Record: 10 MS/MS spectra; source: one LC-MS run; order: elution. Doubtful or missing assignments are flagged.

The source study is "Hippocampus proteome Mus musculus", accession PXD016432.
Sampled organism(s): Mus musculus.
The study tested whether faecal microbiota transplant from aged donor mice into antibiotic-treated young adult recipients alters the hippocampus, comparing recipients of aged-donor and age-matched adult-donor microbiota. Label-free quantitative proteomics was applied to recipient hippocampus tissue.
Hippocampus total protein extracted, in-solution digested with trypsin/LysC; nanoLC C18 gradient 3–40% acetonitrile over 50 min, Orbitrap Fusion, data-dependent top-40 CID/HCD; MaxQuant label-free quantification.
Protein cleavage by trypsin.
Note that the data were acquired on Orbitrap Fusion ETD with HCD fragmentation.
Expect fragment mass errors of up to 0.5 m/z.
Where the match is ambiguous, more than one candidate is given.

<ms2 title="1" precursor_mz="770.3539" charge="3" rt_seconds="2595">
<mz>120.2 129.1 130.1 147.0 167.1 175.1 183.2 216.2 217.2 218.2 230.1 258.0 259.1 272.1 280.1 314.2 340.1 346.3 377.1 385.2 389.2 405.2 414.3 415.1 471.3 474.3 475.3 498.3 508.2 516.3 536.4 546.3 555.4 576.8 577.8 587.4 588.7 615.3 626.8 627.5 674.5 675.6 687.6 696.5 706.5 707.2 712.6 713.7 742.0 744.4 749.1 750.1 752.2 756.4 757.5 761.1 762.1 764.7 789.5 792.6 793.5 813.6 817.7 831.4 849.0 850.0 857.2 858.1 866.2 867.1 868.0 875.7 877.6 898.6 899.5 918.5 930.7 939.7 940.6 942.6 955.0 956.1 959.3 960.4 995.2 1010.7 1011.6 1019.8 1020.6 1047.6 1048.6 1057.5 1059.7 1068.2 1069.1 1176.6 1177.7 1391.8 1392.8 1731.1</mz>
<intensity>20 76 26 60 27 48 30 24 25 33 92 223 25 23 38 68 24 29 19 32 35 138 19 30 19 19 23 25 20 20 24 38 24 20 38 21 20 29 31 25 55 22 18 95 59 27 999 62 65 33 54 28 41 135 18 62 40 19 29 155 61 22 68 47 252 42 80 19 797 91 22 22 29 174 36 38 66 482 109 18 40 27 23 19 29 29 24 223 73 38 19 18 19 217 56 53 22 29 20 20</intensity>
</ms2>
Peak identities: y2 +AK 218.2, y3 +Q 346.3, y4 +E 475.3, y5 +A 546.3, y6 +K 674.5, y9 +EED 1047.6, y10 +E 1176.6, y14++ 817.7, y15++ +P 866.2, y16++ +F 939.7, y17++ +C(+57.02) 1019.8, y18++ +P 1068.2, y18+++ 712.6, b1 +(+43.01)-M 175.1, b2 +P 272.1, y1-H2O 129.1, y15-H2O++ 857.2, y12++ or b11++ 696.5, y6 isotope 675.6, y9 isotope 1048.6, y10 isotope 1177.7
Assignment: (+43.01)-MPC(+57.02)FPIESKEEEDKAEQAK
Posterior probability: 85%
Molecular formula: C97H153N25O36S2
Mass error: +2.0 ppm
Matched intensity: 49%
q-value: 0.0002

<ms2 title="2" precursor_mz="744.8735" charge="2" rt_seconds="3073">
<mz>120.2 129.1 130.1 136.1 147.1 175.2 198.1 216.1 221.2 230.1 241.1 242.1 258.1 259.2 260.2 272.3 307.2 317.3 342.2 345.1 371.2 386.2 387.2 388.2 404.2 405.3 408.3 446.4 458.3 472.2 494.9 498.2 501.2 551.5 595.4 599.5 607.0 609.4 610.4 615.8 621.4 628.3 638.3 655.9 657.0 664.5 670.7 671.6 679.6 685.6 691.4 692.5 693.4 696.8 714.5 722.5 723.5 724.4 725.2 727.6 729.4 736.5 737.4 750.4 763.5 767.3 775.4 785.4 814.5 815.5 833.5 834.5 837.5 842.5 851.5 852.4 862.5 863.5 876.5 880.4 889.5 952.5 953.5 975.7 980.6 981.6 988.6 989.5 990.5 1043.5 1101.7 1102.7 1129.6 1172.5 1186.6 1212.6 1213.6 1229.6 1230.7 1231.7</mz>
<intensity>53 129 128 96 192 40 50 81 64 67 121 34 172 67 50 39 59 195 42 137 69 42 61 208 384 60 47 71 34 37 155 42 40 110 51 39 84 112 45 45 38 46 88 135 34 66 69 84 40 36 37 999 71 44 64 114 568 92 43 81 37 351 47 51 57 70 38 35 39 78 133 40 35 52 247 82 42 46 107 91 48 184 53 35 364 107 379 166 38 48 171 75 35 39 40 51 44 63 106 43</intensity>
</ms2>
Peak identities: y1 +K 147.1, y2 +L 260.2, y3 +G 317.3, y4 +E 446.4, y5 +Y 609.4, y6 +L 722.5, y7 +E 851.5, y8 +H 988.6, y8++ 494.9, y9 +L 1101.7, y9++ 551.5, y10 +E 1230.7, b2 +(+43.01)-SQ 259.2, b3 +E 388.2, b4 +L 501.2, b5 +H 638.3, b6 +E 767.3, b7 +L 880.4, b8 +Y 1043.5, b9 +E 1172.5, b10 +G 1229.6, y1-H2O 129.1, y7-H2O 833.5, b2-H2O 241.1, b3-NH3 371.2, b5-NH3 621.4, b6-NH3 750.4, b7-H2O 862.5, b7-NH3 863.5, Imm-Y 136.1, y7 isotope 852.4, y8 isotope 989.5, y9 isotope 1102.7, y10 isotope 1231.7
Assignment: (+43.01)-SQELHELYEGLK
Posterior probability: 80%

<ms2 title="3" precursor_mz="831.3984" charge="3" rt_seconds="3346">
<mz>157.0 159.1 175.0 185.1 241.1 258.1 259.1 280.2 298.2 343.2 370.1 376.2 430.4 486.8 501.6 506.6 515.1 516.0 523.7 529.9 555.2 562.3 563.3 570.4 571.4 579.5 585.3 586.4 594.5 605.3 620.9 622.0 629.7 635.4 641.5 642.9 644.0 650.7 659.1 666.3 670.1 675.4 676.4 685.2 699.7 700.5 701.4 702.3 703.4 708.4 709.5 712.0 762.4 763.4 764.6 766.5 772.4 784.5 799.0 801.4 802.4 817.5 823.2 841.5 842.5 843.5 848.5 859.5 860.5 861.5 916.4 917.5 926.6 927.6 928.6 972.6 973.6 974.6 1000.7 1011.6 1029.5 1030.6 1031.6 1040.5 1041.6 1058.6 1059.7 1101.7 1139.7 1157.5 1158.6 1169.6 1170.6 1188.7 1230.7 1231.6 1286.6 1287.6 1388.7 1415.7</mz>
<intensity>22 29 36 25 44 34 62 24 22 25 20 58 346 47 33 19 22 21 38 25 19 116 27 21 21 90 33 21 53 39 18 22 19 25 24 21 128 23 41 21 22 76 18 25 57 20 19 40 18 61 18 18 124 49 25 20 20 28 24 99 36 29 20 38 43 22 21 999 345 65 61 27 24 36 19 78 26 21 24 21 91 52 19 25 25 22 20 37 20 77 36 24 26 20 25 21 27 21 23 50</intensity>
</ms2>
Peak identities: y3 +NSR 376.2, y5 +LW 675.4, y6 +S 762.4, y7 +P 859.5, y7++ 430.4, y8 +L 972.6, y9 +E 1101.7, y10 +E 1230.7, b13++ 817.5, y4 or b4 562.3, Imm-W 159.1, y5 isotope 676.4, y6 isotope 763.4, y7 isotope 860.5, y8 isotope 973.6, y10 isotope 1231.6
Assignment: (+57.02)-VFEEMNVDLQEELPSLWNSR
Posterior probability: 40%
Alternatives: VFEEMNVDLQEE(+57.02)LPSLWNSR - 20%; VFEEMNVDLQE(+57.02)ELPSLWNSR - 10%
Localization is not certain.

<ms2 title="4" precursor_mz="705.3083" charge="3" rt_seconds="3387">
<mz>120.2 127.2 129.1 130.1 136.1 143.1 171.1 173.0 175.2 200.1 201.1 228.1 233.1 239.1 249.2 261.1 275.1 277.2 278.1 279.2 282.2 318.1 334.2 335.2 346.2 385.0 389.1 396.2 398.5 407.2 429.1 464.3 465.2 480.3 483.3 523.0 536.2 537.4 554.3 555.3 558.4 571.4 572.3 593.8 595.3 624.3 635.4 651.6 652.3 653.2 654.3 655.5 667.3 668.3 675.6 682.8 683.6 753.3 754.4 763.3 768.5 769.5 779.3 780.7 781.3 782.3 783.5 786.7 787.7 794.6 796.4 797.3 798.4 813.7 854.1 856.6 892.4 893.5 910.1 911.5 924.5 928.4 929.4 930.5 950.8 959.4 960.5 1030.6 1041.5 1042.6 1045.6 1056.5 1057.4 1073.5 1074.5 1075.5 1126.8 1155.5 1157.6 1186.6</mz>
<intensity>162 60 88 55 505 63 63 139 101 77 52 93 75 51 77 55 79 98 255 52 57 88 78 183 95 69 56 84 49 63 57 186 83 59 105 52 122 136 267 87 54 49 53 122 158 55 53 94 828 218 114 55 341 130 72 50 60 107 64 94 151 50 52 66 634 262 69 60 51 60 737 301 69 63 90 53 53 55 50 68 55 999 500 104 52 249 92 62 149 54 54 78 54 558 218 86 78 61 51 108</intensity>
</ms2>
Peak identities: y1 +R 175.2, y2 +C(+57.02) 335.2, y3 +E 464.3, y4 +M 595.3, y5 +G 652.3, y6 +E 781.3, y7 +F 928.4, y8 +I 1041.5, y9 +N 1155.5, b2 +(+43.01)-TH 282.2, b3 +N 396.2, b4 +S 483.3, b5 +A 554.3, b6++ +L 334.2, b7 +E 796.4, b8 +Y 959.4, b8++ 480.3, b9 +N 1073.5, b9++ 537.4, b10 +I 1186.6, b10++ 593.8, y2-NH3 318.1, y6-H2O 763.3, b5-H2O 536.2, b7-NH3 779.3, b9-NH3 1056.5, b6 or b11++ 667.3, Imm-F 120.2, Imm-Y 136.1, b5 isotope 555.3, y5 isotope 653.2, y6 isotope 782.3, b7 isotope 797.3, y7 isotope 929.4, b8 isotope 960.5, y8 isotope 1042.6, b9-NH3 isotope 1057.4, b9 isotope 1074.5
Assignment: (+43.01)-THNSALEYNIFEGMEC(+57.02)R
Posterior probability: 45%

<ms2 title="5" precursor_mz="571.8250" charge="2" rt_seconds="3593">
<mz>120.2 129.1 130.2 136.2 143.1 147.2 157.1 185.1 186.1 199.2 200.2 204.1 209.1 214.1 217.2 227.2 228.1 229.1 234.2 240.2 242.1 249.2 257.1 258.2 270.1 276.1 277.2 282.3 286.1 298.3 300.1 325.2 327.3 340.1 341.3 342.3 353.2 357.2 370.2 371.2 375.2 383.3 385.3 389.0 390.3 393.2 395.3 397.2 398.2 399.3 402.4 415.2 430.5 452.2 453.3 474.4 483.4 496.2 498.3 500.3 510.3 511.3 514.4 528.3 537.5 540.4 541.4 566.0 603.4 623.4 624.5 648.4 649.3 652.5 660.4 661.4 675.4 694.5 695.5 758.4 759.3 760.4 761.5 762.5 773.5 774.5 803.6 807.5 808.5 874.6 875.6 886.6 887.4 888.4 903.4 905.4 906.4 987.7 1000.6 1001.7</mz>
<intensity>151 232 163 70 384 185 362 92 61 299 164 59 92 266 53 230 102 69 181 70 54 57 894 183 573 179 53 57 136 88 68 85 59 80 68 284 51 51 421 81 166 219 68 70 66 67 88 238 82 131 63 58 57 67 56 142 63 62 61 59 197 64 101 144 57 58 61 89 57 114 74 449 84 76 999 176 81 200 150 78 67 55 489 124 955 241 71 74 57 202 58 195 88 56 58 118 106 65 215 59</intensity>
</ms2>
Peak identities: y1 +K 147.2, y2 +E 276.1, y3 +V 375.2, y4 +V 474.4, y5 +E 603.4, y6 +G 660.4, y7 +L 773.5, y8 +I 886.6, y9 +N 1000.6, b1 +(+43.01)-V 143.1, b2 +N 257.1, b3 +I 370.2, b4 +L 483.4, b5 +G 540.4, y1-H2O 129.1, y3-H2O 357.2, b2-NH3 240.2, b3-NH3 353.2, b6-NH3 652.5, a3 342.3, b3 isotope 371.2, y6 isotope 661.4, y7 isotope 774.5, y8 isotope 887.4, y9 isotope 1001.7
Assignment: (+43.01)-VNILGEVVEK
Posterior probability: 90%
Molecular formula: C50H87N13O17
Mass error: +1.0 ppm
Matched intensity: 41%
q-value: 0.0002

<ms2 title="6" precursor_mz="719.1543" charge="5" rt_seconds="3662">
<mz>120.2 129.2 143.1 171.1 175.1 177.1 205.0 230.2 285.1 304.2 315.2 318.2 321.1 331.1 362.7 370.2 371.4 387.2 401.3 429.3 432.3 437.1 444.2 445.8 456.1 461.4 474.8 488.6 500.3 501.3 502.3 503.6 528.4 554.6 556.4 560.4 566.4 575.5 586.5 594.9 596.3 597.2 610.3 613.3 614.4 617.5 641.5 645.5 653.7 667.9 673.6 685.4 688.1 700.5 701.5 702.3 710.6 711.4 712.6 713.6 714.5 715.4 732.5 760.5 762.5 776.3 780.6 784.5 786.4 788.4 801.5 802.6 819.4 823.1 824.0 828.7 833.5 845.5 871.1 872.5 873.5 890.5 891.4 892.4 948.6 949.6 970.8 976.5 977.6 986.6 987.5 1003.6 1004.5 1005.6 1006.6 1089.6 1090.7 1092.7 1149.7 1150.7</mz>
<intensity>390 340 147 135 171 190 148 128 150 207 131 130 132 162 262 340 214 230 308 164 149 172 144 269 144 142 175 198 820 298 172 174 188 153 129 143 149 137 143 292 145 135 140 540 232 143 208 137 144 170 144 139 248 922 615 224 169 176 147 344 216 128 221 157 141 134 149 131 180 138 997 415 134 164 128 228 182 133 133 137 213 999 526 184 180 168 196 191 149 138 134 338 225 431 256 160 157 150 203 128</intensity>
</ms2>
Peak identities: y1 +R 175.1, y2 +E 304.2, b4 444.2, b6 +QC(+57.02) 732.5, b7 +T 833.5, b8 +G 890.5, b8++ 445.8, b9 +L 1003.6, b10++ +Q 566.4, b11++ +G 594.9, Imm-F 120.2, b8 isotope 891.4, b9 isotope 1004.5
Assignment: KLSDQC(+57.02)TGLQGFLVFHSFGGGTGSGFTSLLM(+57.02)ER
Posterior probability: 35%

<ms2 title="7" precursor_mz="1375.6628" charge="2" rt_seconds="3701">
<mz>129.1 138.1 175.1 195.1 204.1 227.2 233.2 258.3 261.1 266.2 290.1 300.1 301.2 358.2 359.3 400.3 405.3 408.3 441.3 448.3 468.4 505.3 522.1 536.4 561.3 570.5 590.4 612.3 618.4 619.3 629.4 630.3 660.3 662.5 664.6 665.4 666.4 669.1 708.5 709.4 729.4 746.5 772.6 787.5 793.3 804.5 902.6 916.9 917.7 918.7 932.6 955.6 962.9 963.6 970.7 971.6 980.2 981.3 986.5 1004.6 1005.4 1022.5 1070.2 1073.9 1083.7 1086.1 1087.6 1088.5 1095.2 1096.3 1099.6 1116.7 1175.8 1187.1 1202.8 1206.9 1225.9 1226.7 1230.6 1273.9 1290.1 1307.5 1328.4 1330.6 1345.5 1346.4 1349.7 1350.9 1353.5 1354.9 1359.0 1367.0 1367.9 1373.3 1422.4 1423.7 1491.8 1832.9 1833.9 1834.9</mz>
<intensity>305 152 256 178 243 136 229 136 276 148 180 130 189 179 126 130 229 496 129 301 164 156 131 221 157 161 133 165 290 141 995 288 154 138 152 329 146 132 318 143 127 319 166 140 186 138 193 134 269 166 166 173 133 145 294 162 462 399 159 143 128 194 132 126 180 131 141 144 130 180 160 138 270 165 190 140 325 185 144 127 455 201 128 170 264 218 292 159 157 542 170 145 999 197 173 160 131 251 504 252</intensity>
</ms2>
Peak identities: y1 +R 175.1, y2 +D 290.1, y5 +PLE 629.4, y8 +QNV 970.7, y9 +I 1083.7, y10 +F 1230.6, y12 +C(+57.02)T 1491.8, y12++ 746.5, y15 +PED 1832.9, y20++ 1225.9, y21++ +K 1290.1, b2 +(+43.01)-EK 301.2, b4 +PY 561.3, b5 +F 708.5, y5-NH3 612.3, b6-H2O 787.5, a9 1116.7, precursor-H2O++ 1367.0, y5 isotope 630.3, b5 isotope 709.4, y8 isotope 971.6
Assignment: (+43.01)-EKPYFPIPEDC(+57.02)TFIQNVPLEDR
Posterior probability: 70%
Alternatives: EK(+43.01)PYFPIPEDC(+57.02)TFIQNVPLEDR - 20%
Localization is not certain.

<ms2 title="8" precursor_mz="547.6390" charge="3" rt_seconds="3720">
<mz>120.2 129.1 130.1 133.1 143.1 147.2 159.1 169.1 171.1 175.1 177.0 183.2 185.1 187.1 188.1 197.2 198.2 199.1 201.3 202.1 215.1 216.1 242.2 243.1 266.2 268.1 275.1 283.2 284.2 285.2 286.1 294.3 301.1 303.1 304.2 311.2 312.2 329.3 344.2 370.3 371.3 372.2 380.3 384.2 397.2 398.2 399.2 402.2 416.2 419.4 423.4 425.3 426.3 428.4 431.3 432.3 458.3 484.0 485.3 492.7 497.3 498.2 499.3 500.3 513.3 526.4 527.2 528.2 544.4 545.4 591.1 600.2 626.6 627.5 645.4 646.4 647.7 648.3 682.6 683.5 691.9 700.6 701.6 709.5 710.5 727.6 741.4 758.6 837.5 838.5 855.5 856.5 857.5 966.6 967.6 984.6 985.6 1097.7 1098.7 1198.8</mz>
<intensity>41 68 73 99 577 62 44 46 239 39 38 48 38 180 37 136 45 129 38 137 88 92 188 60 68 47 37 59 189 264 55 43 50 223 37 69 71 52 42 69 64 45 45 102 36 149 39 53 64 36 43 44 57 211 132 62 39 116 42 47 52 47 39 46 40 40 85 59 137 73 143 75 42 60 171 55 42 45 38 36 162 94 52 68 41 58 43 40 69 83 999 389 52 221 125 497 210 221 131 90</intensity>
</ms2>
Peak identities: y1 +K 147.2, y2 +H 284.2, y3 +F 431.3, y3++ 216.1, y4 +L 544.4, y5 +T 645.4, y6 +L 758.6, y7 +P 855.5, y7++ 428.4, y8 +E 984.6, y10 +TI 1198.8, y12++ +SN 700.6, b1 +(+43.01)-V 143.1, b2 +V 242.2, y1-H2O 129.1, y1-NH3 130.1, y2-H2O 266.2, y7-NH3 838.5, y8-H2O 966.6, y8-H2O++ 484.0, b3-H2O 311.2, b4-H2O 425.3, b5-NH3 or y4-NH3 527.2, y9 or b10 1097.7, Imm-F 120.2, y5 isotope 646.4, y7 isotope 856.5, y8-H2O isotope 967.6, y8 isotope 985.6
Assignment: (+43.01)-VVSNTIEPLTLFHK
Posterior probability: 85%
Molecular formula: C75H121N19O22
Mass error: +1.1 ppm
Matched intensity: 52%
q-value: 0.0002

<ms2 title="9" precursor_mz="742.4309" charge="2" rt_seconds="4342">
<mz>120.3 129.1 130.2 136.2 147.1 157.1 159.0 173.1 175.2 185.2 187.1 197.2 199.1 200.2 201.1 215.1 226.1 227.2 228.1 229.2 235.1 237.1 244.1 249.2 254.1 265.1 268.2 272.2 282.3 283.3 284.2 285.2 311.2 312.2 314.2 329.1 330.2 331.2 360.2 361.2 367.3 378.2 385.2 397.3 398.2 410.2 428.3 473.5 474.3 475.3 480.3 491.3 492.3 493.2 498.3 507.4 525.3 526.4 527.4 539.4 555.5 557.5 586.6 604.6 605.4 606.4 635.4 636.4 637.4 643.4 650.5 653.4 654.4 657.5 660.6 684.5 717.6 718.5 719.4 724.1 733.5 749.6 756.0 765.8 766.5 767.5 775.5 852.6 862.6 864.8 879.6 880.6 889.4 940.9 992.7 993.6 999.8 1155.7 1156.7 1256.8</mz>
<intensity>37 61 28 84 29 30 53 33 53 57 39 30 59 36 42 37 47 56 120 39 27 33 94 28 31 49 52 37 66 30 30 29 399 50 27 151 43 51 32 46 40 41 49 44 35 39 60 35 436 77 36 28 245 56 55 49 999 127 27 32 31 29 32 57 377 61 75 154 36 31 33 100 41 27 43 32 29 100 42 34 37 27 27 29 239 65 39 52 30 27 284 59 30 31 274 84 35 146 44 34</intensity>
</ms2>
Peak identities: y1 +K 147.1, y2 +P 244.1, y3 +S 331.2, y4 +P 428.3, y5 +P 525.3, y6 +Q 653.4, y7 +L 766.5, y8 +L 879.6, y9 +L 992.7, y10 +Y 1155.7, y11 +T 1256.8, b2 +(+43.01)-AL 228.1, b3 +T 329.1, b4 +Y 492.3, b5 +L 605.4, b6 +L 718.5, y1-H2O 129.1, y2-NH3 227.2, y3-NH3 314.2, y5-H2O 507.4, y6-H2O 635.4, y6-NH3 636.4, y8-NH3 862.6, b3-H2O 311.2, b4-H2O 474.3, Imm-Y 136.2, b4-H2O isotope 475.3, b4 isotope 493.2, y5 isotope 526.4, b5 isotope 606.4, y6-NH3 isotope 637.4, y6 isotope 654.4, b6 isotope 719.4, y7 isotope 767.5, y8 isotope 880.6, y9 isotope 993.6, y10 isotope 1156.7
Assignment: (+43.01)-ALTYLLLQPPSPK
Posterior probability: 90%
Molecular formula: C70H114N16O19
Mass error: +1.8 ppm
Matched intensity: 69%
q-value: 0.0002

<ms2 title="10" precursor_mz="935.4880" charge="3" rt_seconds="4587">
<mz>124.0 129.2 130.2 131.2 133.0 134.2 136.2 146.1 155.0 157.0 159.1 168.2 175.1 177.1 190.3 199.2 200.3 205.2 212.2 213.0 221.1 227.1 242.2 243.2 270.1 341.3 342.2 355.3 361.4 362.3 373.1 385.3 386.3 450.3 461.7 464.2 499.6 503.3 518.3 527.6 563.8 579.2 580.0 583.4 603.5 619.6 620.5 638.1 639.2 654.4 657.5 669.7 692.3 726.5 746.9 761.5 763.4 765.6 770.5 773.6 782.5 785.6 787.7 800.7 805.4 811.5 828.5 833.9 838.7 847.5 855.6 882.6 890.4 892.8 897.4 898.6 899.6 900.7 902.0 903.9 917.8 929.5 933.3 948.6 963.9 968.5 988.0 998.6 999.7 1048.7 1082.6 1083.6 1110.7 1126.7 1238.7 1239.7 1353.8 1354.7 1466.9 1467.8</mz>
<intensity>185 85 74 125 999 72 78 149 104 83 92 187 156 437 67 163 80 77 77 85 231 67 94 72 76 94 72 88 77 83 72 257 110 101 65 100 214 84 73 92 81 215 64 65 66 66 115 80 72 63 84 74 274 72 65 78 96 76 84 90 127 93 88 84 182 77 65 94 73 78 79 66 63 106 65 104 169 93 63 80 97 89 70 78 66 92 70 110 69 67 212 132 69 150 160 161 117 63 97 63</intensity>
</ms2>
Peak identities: y1 +R 175.1, y3 +C(+57.02)E 464.2, y4 +D 579.2, y5 +I 692.3, y6 +L 805.4, y7 +Y 968.5, y8 +N 1082.6, y10 +GV 1238.7, y11 +D 1353.8, y12 +I 1466.9, y15++ +QLV 903.9, b1 +(+43.01)-L 157.0, b6 657.5, b8 +EL 899.6, b8++ 450.3, b9 +V 998.6, b10 +Q 1126.7, b10++ 563.8, b11 +L 1239.7, b11++ 620.5, b13++ +VI 726.5, a1 129.2, precursor-H2O+++ 929.5, Imm-Y 136.2, y4 isotope 580.0, b8 isotope 900.7, b9 isotope 999.7, y8 isotope 1083.6, y11 isotope 1354.7, y12 isotope 1467.8
Assignment: (+43.01)-LGKSEVELVQLVIDGVNYLIDC(+57.02)ER
Posterior probability: 70%